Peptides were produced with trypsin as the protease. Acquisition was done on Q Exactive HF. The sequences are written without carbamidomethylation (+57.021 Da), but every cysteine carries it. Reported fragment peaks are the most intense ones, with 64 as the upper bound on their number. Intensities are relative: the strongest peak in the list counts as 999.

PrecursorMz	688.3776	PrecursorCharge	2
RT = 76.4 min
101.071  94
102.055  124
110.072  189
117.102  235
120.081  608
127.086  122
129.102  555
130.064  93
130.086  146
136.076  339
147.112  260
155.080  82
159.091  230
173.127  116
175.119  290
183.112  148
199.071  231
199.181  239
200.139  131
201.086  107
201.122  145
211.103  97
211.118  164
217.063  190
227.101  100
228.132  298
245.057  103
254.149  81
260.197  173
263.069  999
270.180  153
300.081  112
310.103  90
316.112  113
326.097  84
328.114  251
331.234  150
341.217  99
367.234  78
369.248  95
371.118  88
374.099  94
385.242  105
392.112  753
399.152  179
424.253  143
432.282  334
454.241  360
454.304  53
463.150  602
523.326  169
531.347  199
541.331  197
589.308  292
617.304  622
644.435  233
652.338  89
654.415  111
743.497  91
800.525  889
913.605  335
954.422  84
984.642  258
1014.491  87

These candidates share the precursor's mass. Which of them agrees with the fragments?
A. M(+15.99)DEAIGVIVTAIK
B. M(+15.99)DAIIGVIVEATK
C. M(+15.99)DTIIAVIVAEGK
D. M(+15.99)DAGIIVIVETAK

Choice A, M(+15.99)DEAIGVIVTAIK.

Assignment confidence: 0.99
Assignments:
* 263.069 = b2+
* 800.525 = y8+
* 392.112 = b3+
* 463.150 = b4+
* 129.102 = y1-H2O+
* 913.605 = y9+
* 432.282 = y4+
* 147.112 = y1+
* 984.642 = y10+
* 328.114 = b3-CH4SO+
* 644.435 = y6+
* 199.071 = b2-CH4SO+
* 531.347 = y5+
* 399.152 = b4-CH4SO+
* 260.197 = y2+
* 270.180 = int IGV
* 331.234 = y3+
* 130.086 = y1-NH3+
* 102.055 = imm. E
* 316.112 = int DEA
* 385.242 = int IVTA
* 245.057 = b2-H2O+
* 341.217 = int AIGV
* 369.248 = int GVIV
* 374.099 = b3-H2O+
* 743.497 = y7+